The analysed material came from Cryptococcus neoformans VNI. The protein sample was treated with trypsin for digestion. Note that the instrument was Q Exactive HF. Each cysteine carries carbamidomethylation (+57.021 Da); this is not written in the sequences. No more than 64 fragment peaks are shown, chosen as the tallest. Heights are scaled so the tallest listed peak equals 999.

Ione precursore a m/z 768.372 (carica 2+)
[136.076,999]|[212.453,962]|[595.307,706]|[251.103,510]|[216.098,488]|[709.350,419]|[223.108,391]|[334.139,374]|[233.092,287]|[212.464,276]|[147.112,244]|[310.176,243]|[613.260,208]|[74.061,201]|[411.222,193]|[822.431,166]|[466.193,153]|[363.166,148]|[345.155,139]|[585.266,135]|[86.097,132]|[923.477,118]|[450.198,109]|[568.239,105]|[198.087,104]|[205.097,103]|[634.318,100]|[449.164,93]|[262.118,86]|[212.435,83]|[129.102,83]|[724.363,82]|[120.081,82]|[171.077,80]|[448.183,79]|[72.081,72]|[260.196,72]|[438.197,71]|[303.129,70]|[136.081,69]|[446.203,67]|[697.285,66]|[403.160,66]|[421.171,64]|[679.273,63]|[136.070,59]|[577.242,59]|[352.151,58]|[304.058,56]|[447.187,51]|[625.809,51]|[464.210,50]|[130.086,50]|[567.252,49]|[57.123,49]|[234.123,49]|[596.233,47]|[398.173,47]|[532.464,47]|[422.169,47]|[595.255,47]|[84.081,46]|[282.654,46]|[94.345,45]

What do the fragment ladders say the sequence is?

The precursor is at m/z 768.372, its charge is 2+, and its neutral mass is 1534.729 Da.

The y ladder begins at 19.018 (water plus a proton) and is read from the C-terminus:
y1 147.112: +128.094 = K
y2 310.176: +163.064 = Y
y3 411.222: +101.046 = T
y5 595.307: +184.085 = maybe P + S; order not shown
y6 709.350: +114.043 = N
y7 822.431: +113.081 = L/I
y8 923.477: +101.046 = T
End of the y ladder to MH+: 612.26 = a stretch of undetermined residues

b ladder, starting at 1.007 for a proton, read from the N-terminus:
b2 251.103: +250.096 = maybe S + Y; order not shown
b3 352.151: +101.048 = T
b4 466.193: +114.042 = N
b5 613.260: +147.067 = F

Result: {250.096}TNFTLN{184.085}TYK, incomplete where a mass is shown. L stands for leucine or isoleucine, which have the same mass.

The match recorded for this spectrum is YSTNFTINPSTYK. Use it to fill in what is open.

250.096 = YS (calculated 250.095)
184.085 = PS (calculated 184.085)
Its calculated mass is 1534.730 Da, and the precursor gives 1534.729.

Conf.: firm, 99%
Annotated peaks: [(136.076, "immonium Y"), (595.307, "y5"), (251.103, "b2"), (216.098, "internal TN"), (709.350, "y6"), (223.108, "a2"), (334.139, "b3-H2O"), (233.092, "b2-H2O"), (147.112, "y1"), (310.176, "y2"), (613.260, "b5"), (74.061, "immonium T"), (411.222, "y3"), (822.431, "y7"), (466.193, "b4"), (363.166, "internal TNF"), (345.155, "internal TNF-H2O"), (585.266, "a5"), (86.097, "immonium L/I"), (923.477, "y8"), (450.198, "internal STNF"), (198.087, "internal TN-H2O"), (634.318, "y11-H2O^2"), (449.164, "b4-NH3"), (262.118, "internal NF"), (129.102, "y1-H2O"), (120.081, "immonium F"), (448.183, "b4-H2O"), (438.197, "a4"), (303.129, "internal STN"), (697.285, "b6-NH3"), (352.151, "b3"), (464.210, "internal TNFT"), (130.086, "y1-NH3"), (234.123, "internal NF-CO"), (596.233, "b5-NH3"), (595.255, "b5-H2O"), (84.081, "immonium K-NH3")]